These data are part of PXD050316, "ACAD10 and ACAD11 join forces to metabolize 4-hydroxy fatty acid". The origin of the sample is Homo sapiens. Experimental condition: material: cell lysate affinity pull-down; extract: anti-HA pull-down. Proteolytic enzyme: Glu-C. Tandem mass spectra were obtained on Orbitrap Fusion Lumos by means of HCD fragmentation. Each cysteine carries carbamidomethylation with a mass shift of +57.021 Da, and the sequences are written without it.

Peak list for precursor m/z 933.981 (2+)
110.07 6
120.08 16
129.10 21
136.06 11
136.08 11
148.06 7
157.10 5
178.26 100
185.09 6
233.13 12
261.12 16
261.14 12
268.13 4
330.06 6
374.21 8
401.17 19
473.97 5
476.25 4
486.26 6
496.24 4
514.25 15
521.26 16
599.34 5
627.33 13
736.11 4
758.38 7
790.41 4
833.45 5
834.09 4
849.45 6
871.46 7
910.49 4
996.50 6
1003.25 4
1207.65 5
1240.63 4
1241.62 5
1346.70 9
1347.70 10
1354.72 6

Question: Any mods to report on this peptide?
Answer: None.

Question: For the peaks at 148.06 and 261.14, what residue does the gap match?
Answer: The distance between the peaks is 113.08, which fits the residue mass of leucine or isoleucine (L/I), 113.08.

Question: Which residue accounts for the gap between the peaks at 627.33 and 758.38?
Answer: Subtraction gives 131.05, which matches the residue mass of methionine (M) (131.04).

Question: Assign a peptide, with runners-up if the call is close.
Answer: PSTDLLMLKAFEPYLE
Probability correct: 99%

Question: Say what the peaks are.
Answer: 148.06 [y1 +E], 261.14 [y2 +L], 521.26 [y4 +PY], 996.50 [y8], 1240.63 [y10 +ML], 185.09 [b2 +PS], 401.17 [b4 +TD], 514.25 [b5 +L], 627.33 [b6 +L], 758.38 [b7 +M], 871.46 [b8 +L], 1346.70 [b12], 268.13 [b3-H2O], 496.24 [b5-H2O], 157.10 [a2], 486.26 [a5], 599.34 [a6], 374.21 [internal PYL], 476.25 [internal KAFE], 120.08 [imm. F], 136.08 [imm. Y], 1347.70 [b12 M+1]

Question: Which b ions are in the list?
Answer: b2, b4, b5, b6, b7, b8 and b12.